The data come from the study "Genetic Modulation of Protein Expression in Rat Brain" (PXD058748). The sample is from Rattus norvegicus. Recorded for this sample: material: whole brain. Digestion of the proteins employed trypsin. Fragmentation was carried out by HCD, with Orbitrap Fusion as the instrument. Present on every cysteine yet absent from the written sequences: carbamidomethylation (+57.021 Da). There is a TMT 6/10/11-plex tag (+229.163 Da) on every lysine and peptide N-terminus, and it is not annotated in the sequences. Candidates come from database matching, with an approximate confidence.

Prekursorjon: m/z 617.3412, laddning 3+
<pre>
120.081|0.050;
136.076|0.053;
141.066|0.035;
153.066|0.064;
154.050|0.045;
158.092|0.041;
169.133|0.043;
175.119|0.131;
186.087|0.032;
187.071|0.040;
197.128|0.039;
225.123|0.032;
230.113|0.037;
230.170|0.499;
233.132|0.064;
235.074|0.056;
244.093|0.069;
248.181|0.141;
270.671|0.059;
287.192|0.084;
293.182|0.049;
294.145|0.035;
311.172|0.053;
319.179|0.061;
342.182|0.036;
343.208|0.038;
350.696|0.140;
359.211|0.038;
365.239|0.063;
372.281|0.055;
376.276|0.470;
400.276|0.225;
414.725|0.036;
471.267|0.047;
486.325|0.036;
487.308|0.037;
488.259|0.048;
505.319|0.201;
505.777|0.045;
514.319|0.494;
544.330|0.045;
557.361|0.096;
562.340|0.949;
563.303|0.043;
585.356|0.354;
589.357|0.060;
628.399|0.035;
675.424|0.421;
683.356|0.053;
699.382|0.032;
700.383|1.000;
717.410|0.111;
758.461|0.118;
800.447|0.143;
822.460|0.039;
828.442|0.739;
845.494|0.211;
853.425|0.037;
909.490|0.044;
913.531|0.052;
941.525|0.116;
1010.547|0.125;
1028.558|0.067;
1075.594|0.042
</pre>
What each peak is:
y1+ 376.276
y2+ 505.319
y3+ 562.340
y4+ 675.424
y5+ 822.460
y6+ 909.490
b1+ 287.192
b2+ 400.276
b3+ 514.319
b4+ 585.356
b5+ 700.383
b6+ 828.442
b7+ 941.525
b8+ 1028.558
y2-H2O+ 487.308
y3-H2O+ 544.330
y5-CH4SO+ 758.461
y6-CH4SO+ 845.494
b5-NH3+ 683.356
b8-H2O+ 1010.547
a2+ 372.281
a3+ 486.325
a4+ 557.361
a6+ 800.447
a7+ 913.531
internal NA-CO 158.092
internal NA 186.087
internal AD 187.071
internal SM[+15.9949] 235.074
internal DQ 244.093
cleaved tag 230.170
Peptide: GLNADQLSM[+15.9949]LGEK, very high
Modified residues: oxidation on M9; Elemental formula: C73[13C]8H138N18[15N]2O26S; Theoretical neutral mass: 1849.0021 Da; Mass error: -0.2 ppm; Intensity explained: 79%; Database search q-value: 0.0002; Stretches of unproven order: none